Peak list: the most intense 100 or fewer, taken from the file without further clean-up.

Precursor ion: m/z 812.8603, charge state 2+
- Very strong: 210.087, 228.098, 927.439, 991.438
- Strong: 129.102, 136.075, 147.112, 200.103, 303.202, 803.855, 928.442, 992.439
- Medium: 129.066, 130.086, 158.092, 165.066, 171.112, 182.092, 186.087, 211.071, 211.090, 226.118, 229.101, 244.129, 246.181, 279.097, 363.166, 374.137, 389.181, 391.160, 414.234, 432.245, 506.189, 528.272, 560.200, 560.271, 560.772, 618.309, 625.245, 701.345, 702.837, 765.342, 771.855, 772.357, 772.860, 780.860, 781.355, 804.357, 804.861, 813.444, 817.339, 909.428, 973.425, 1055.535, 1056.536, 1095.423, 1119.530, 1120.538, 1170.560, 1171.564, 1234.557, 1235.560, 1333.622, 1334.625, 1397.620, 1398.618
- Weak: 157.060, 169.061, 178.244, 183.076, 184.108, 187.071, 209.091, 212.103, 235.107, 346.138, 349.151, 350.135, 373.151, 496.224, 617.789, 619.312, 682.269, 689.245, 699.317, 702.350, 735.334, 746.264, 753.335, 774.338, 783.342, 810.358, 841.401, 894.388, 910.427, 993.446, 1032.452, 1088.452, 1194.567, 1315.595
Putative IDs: {"[+42.0106]-NAYDKPEM[+15.9949]GEEGVK": "80%"}
Observed mass: 1623.706 Da
Fragment matches:
ion	m/z
y1	147.112
y2	246.181
y3	303.202
y4	432.245
y6	618.309
y7	765.342
y8	894.388
y9	991.438
y9(2+)	496.224
y10	1119.530
y10(2+)	560.271
y11	1234.557
y11(2+)	617.789
y12	1397.620
y12(2+)	699.317
b1	157.060
b2	228.098
b3	391.160
b4	506.189
y1-H2O	129.102
y1-NH3	130.086
y4-H2O	414.234
y7-CH4SO	701.345
y9-CH4SO	927.439
y9-H2O	973.425
y10-CH4SO	1055.535
y10-CH4SO(2+)	528.272
y11-CH4SO	1170.560
y12-CH4SO	1333.622
b2-H2O	210.087
b2-NH3	211.071
b3-H2O	373.151
b3-NH3	374.137
a1	129.066
a2	200.103
a3	363.166
precursor-CH4SO(2+)	780.860
precursor-H2O(2+)	803.855
int GE-H2O	169.061
int GE	187.071
int AY	235.107
int DK	244.129
int YD	279.097
int AYD	350.135
int PEM[+15.9949]GE	560.200
int PEM[+15.9949]GEE	689.245
immonium Y	136.075
b2-H2O iso1	211.090
b2 iso1	229.101
y10(2+) iso1	560.772
y6 iso1	619.312
y7-CH4SO iso1	702.350
precursor-CH4SO(2+) iso1	781.355
precursor-H2O(2+) iso1	804.357
precursor-H2O(2+) iso2	804.861
y9-CH4SO iso1	928.442
y9 iso1	992.439
y9 iso2	993.446
y10-CH4SO iso1	1056.536
y10 iso1	1120.538
y11-CH4SO iso1	1171.564
y11 iso1	1235.560
y12-CH4SO iso1	1334.625
y12 iso1	1398.618

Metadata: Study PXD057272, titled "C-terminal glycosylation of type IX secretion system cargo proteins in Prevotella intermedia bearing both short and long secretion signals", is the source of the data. Species sampled: Prevotella intermedia ATCC 25611 = DSM 20706. The sample: strain: ATCC 25611; medium: brain-heart infusion and tryptic soy broth with hemin, vitamin K and cysteine; time: 24 h growth. Protease used: trypsin. Instrument of acquisition: Orbitrap Fusion Lumos.